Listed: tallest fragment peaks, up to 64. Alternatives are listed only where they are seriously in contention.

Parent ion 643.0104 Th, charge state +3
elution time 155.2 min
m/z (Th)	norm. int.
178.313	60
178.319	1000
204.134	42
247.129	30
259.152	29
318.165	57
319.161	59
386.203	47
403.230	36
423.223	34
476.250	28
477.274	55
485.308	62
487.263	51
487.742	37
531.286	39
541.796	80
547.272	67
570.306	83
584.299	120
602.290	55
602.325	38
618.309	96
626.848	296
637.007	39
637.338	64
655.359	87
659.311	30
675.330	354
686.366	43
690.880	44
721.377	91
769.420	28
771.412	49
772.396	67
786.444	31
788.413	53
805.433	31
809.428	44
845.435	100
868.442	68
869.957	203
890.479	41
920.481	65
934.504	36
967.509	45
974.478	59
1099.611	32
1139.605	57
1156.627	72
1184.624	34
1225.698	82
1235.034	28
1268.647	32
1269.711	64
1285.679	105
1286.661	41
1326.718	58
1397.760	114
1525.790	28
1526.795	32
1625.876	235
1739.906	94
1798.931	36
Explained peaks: y(7) = 675.33 | c(18) = 1625.88 | z(19)++ = 869.96 | c(16) = 1397.76 | y(9) = 845.44 | y(6) = 618.31 | z(19)+H = 1739.91 | c(13) = 1156.63 | y(5) = 547.27 | z(8) = 772.40 | z(20)++ = 920.48 | c(14) = 1269.71 | precursor-NH3+++ = 637.34 | y(10) = 974.48 | y(3) = 319.16 | b(13) = 1139.61 | z(6) = 602.29 | y(8) = 788.41 | y(17)++ = 771.41 | b(4) = 386.20 | y(2) = 204.13 | precursor-H2O+++ = 637.01 | c(6) = 531.29 | c(7) = 602.33 | y(10)++ = 487.74 | c(4) = 403.23 | y(9)++ = 423.22 | z(17)+H = 1526.80 | c(12) = 1099.61 | c(9) = 786.44 | z(7) = 659.31 | b(9) = 769.42 | z(17) = 1525.79
Proposed sequence: ATNVGAALAAIEGLGADIDGK
Reliability: 0.50
Next best: ATNVGAALAAIEGLGADLDGK (0.50)
I/L variants: identical fragment masses.
Observed mass: 1926.009 Da

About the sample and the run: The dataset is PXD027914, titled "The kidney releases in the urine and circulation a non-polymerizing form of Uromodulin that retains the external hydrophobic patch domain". Experimental condition: organism: Homo sapiens; method: Orbitrap Fusion Lumos, trypsin digest, EThcD. The digest was prepared with trypsin. Fragmentation | EThcD.